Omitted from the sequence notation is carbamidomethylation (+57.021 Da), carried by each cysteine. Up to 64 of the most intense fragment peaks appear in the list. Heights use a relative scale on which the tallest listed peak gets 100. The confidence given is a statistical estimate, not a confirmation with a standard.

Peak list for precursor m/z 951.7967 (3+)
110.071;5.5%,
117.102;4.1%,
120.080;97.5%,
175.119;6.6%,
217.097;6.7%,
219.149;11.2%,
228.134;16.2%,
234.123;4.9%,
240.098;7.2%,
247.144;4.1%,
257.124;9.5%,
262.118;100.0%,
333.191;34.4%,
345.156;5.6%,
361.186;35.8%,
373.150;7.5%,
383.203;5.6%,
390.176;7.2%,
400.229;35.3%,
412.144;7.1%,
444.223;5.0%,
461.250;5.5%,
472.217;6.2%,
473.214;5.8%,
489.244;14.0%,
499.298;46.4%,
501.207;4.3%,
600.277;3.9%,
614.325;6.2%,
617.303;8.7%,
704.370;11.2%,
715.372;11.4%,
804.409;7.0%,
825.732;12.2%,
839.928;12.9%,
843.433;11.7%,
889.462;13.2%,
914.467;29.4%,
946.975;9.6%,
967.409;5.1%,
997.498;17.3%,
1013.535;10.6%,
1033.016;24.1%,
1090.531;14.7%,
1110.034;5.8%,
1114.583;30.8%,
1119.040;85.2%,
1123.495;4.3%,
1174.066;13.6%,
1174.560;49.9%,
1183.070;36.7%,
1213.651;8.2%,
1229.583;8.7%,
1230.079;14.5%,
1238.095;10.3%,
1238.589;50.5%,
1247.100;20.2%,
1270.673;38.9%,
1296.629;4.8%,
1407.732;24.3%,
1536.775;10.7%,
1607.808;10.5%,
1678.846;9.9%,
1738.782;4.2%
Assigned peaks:
mz,ion
175.12,y_1 +R
400.23,y_4 +PGA
499.30,y_5 +V
614.33,y_6 +D
715.37,y_7 +T
843.43,y_8 +Q
914.47,y_9 +A
1013.54,y_10 +V
1114.58,y_11 +T
1213.65,y_12 +V
1270.67,y_13 +G
1407.73,y_14 +H
704.37,y_14++
1536.78,y_15 +E
1607.81,y_16 +A
804.41,y_16++
1678.85,y_17 +A
839.93,y_17++
889.46,y_18++ +V
946.98,y_19++ +D
997.50,y_20++ +T
1033.02,y_21++ +A
1090.53,y_22++ +D
1119.04,y_23++ +G
1183.07,y_24++ +Q
1247.10,y_25++ +Q
1296.63,y_26++ +V
262.12,b_3 +GGF
361.19,b_4 +V
489.24,b_5 +Q
617.30,b_6 +Q
383.20,y_4-NH3
1110.03,y_23-H2O++
1174.07,y_24-H2O++
1174.56,y_24-NH3++
1238.10,y_25-H2O++
1238.59,y_25-NH3++
472.22,b_5-NH3
600.28,b_6-NH3
234.12,a_3
333.19,a_4
461.25,a_5
219.15,internal FV-CO
228.13,internal VQ
247.14,internal FV
257.12,internal QQ
110.07,H immonium
120.08,F immonium
Putative IDs:
- GGFVQQGDATDVAAEHGVTVAQTDVPGAR - 99%
PTMs: none
Chemical formula: C120H189N37O44
Mass error: -0.2 ppm
Matched intensity: 90%
Bonds covered: 24 of 28
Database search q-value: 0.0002

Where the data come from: The sample: organism: Brassica napus; material: rapeseed protein isolate; extract: alkaline extraction, acid precipitation, soluble at pH 7.2, ultrafiltration 3 kDa. Proteins were proteolysed with trypsin. Setup: Orbitrap Exploris 480, HCD.